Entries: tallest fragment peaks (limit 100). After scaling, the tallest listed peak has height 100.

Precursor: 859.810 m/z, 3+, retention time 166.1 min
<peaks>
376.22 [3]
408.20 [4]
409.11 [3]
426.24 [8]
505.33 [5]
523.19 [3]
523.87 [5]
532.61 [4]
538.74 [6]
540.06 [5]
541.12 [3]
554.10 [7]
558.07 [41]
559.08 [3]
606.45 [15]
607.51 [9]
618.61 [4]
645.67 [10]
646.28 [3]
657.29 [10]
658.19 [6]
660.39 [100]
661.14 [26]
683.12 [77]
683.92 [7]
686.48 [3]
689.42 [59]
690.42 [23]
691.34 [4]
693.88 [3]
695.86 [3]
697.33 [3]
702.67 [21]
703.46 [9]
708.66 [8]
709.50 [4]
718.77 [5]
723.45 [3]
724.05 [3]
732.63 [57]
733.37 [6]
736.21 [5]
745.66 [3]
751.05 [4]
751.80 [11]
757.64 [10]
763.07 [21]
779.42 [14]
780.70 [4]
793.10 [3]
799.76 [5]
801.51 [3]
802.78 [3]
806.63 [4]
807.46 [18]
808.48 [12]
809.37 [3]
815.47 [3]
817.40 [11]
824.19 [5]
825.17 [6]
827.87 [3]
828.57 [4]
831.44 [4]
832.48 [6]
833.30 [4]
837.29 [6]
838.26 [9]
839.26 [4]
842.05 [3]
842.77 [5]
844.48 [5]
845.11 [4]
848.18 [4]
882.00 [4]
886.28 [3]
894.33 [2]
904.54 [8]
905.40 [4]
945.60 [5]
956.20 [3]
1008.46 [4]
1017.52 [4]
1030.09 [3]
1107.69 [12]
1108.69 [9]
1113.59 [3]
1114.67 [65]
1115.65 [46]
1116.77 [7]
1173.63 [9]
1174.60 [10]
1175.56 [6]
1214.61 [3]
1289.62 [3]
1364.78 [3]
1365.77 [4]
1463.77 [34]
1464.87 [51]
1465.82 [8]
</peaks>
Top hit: [+229.1629]-LTTYVSGGVQEVPLSQPESK[+229.1629]
Confidence: confident, 99%
Not ruled out: none
Modifications: a TMT 6/10/11-plex tag on the N-terminus and a TMT 6/10/11-plex tag on K20
Elemental formula: C109[13C]8H191N25[15N]2O37
Calculated mass: 2576.4103 Da
Share of listed intensity explained: 43%
Protein match: Collagen alpha-3(VI) chain (Col6a3, E9PWQ3)
Neutral mass: 2576.408 Da
Specificity: one end was not made by the enzyme
Fragment assignments: 683.12: b11^2 | 1114.67: y8 | 689.42: y4 | 732.63: b12^2 | 1115.65: y8 isotope | 558.07: y8^2 | 1463.77: b12 | 807.46: b5 | 779.42: a5 | 1107.69: b9 | 817.40: y5 | 1108.69: b9 isotope | 904.54: y6 | 426.24: b2-18 | 905.40: y6 isotope | 376.22: y1 | 1364.78: b11

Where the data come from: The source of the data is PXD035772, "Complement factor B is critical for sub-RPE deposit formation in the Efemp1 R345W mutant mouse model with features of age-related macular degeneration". The sample is from Mus musculus. Peptides were generated by digestion with trypsin. Spectra from Orbitrap Fusion Lumos, fragmentation method CID. Expect fragment mass errors of up to 0.5 m/z.